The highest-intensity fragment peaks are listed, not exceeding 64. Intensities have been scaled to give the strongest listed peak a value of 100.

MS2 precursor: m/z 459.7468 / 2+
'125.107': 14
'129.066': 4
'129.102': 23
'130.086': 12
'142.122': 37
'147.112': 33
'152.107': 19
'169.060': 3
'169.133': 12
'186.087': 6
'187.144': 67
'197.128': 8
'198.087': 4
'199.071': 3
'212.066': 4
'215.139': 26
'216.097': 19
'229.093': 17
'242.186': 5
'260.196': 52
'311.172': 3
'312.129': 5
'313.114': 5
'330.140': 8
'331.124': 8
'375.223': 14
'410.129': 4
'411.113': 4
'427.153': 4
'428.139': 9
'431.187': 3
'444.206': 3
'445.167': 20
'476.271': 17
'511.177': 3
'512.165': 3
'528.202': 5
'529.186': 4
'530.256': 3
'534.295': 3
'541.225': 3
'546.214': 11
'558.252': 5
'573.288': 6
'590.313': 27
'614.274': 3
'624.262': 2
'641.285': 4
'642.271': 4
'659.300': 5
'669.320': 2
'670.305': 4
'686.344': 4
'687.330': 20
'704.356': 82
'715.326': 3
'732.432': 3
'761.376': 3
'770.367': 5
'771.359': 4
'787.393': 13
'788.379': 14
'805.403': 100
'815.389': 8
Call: LTNNTDLK
Confidence: confident, 99%
Formula: C38H67N11O15; Explained intensity: 76%; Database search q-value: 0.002; Precursor neutral mass: 917.479 Da; Peptide ends: one end was not made by the enzyme; Residues the ladder does not order: none
Peaks accounted for: y7 = 805.403; y6 = 704.356; a2 = 187.144; y2 = 260.196; y1 = 147.112; y5 = 590.313; b2 = 215.139; y1-H2O = 129.102; internal-NNTD = 445.167; y6-NH3 = 687.330; internal-TN = 216.097; internal-NN = 229.093; y4 = 476.271; y7-NH3 = 788.379; y3 = 375.223; y7-H2O = 787.393; y1-NH3 = 130.086; b2-H2O = 197.128; internal-NTD = 331.124; internal-TNN = 330.140; y5-NH3 = 573.288; y2-H2O = 242.186; b6 = 659.300; internal-TNN-H2O = 312.129; internal-NTD-H2O = 313.114; y6-H2O = 686.344; b6-NH3 = 642.271; internal-TN-H2O = 198.087; b6-H2O = 641.285; b3-H2O = 311.172; internal-TNNT = 431.187; internal-NTDL = 444.206

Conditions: Organism of origin: Marchantia polymorpha. For digestion, trypsin was used. Mass spectrometer Orbitrap Exploris 480, fragmentation HCD.